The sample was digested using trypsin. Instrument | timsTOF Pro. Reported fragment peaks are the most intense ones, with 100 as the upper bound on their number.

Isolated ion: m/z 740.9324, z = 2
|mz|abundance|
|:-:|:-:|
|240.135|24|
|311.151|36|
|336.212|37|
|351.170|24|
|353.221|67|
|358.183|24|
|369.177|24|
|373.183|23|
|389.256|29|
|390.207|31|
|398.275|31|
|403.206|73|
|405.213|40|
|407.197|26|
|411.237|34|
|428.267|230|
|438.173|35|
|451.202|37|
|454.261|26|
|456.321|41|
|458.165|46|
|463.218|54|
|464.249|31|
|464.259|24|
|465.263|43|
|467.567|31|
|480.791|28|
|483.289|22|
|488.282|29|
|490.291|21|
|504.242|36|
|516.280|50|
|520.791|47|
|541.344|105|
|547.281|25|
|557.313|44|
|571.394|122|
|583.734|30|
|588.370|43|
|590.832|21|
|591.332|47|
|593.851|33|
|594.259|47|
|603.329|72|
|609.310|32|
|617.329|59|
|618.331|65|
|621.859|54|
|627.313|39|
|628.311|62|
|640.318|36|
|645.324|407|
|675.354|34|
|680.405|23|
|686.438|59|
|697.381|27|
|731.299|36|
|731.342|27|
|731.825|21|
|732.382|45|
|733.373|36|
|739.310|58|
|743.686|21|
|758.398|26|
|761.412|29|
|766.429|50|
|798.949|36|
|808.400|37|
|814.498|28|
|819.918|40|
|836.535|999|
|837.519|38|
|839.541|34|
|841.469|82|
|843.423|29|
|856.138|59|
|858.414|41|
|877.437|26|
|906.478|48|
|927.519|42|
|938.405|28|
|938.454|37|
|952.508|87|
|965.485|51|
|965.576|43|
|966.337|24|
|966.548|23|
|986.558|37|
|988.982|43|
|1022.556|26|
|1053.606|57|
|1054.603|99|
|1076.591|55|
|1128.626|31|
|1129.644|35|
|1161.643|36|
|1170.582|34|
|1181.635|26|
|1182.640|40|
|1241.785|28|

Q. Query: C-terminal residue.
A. Arginine, i.e. R.

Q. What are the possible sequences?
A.
1) (pyro)-QKLYEPVVIPVGR - near certain

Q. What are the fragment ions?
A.
* 240.14 = b2
* 353.22 = b3
* 411.24 = y4-NH3
* 428.27 = y4
* 483.29 = y9²⁺
* 516.28 = b4
* 541.34 = y5
* 617.33 = a5
* 627.31 = b5-H2O
* 645.32 = b5
* 836.54 = y8
* 965.58 = y9
* 1053.61 = b9
* 1128.63 = y10

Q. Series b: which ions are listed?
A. b2, b3, b4, b5 and b9.

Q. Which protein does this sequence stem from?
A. Neutrophil cytosol factor 2 (NCF2, O77775), residues 169 to 181.